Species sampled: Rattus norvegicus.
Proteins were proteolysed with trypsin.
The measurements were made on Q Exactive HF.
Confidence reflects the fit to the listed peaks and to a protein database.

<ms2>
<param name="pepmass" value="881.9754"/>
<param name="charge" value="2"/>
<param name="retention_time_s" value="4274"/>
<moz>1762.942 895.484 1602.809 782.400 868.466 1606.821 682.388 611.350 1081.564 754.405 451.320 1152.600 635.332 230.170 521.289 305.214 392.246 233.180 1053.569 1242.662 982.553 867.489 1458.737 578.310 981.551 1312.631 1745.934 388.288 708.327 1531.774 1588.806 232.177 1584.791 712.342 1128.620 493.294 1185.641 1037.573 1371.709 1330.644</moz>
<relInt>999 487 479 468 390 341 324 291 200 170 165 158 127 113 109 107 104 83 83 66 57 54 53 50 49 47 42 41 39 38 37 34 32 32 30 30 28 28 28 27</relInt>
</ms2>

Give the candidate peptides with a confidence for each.
(+304.21)-SEGGFIWAC(+57.02)K(+304.21) (0.99)

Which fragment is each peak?
intact tag 305.214, b(1) 392.246, y(1) 451.320, a(2) 493.294, b(2) 521.289, b(3) 578.310, y(2) 611.350, b(4) 635.332, y(3) 682.388, a(5) 754.405, b(5) 782.400, a(6) 867.489, y(4) 868.466, b(6) 895.484, y(5) 981.551, y(5) isotope 982.553, a(7) 1053.569, b(7) 1081.564, y(6) 1128.620, b(8) 1152.600, y(7) 1185.641, y(8) 1242.662, b(9) 1312.631, y(9) 1371.709, precursor 1762.942

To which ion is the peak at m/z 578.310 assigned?
Peak at m/z 578.310, assigned b(3): the first 3 residues (SEG), charge 1+.